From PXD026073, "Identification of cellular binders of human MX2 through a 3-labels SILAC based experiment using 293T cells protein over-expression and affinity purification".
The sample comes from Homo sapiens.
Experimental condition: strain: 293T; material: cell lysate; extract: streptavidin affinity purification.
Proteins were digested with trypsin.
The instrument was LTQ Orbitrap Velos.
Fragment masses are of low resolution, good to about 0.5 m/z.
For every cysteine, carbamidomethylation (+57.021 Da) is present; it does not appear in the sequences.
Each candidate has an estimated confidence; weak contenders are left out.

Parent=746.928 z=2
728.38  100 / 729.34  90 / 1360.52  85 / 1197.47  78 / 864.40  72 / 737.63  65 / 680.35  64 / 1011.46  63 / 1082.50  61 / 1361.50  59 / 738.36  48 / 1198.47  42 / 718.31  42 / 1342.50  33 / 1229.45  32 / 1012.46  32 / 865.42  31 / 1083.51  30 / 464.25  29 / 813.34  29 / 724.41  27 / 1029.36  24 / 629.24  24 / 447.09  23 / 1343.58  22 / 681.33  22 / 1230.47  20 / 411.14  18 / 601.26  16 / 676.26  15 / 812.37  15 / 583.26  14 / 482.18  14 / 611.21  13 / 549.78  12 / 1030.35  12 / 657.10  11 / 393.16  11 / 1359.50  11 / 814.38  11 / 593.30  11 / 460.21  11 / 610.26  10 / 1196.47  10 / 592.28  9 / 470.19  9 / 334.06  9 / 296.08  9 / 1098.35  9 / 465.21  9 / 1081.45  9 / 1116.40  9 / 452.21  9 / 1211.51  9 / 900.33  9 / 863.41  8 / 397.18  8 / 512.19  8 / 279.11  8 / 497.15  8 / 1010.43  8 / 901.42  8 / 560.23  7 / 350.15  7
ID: K(+4)YDAFLASESLIK(+4)
Confidence in the match: confident
PTMs: a SILAC label on K1 and a SILAC label on K13
Molecular formula: C69H101[2H]8N15O21
Monoisotopic mass: 1491.8425 Da
Share of listed intensity explained: 67%
Backbone bonds with an ion: 11 of 12
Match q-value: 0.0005
From protein: Large ribosomal subunit protein uL1 (RPL10A, P62906)
Protein positions: 106-118
Taxon: Homo sapiens
Observed mass: 1491.841 Da
Peaks accounted for: 464.25 -> y4, 593.30 -> y5, 680.35 -> y6, 864.40 -> y8, 1011.46 -> y9, 1082.50 -> y10, 1197.47 -> y11, 1360.52 -> y12, 296.08 -> b2, 411.14 -> b3, 482.18 -> b4, 629.24 -> b5, 813.34 -> b7, 900.33 -> b8, 1029.36 -> b9, 1116.40 -> b10, 1229.45 -> b11, 1342.50 -> b12, 447.09 -> y4-NH3, 497.15 -> y9-H2O++, 279.11 -> b2-NH3, 393.16 -> b3-H2O, 611.21 -> b5-H2O, 1098.35 -> b10-H2O, 1211.51 -> b11-H2O, 601.26 -> a5, 737.63 -> precursor-H2O++, 465.21 -> y4 iso1, 681.33 -> y6 iso1, 814.38 -> b7 iso1, 865.42 -> y8 iso1, 1012.46 -> y9 iso1, 1030.35 -> b9 iso1, 1083.51 -> y10 iso1, 1198.47 -> y11 iso1, 1230.47 -> b11 iso1, 1361.50 -> y12 iso1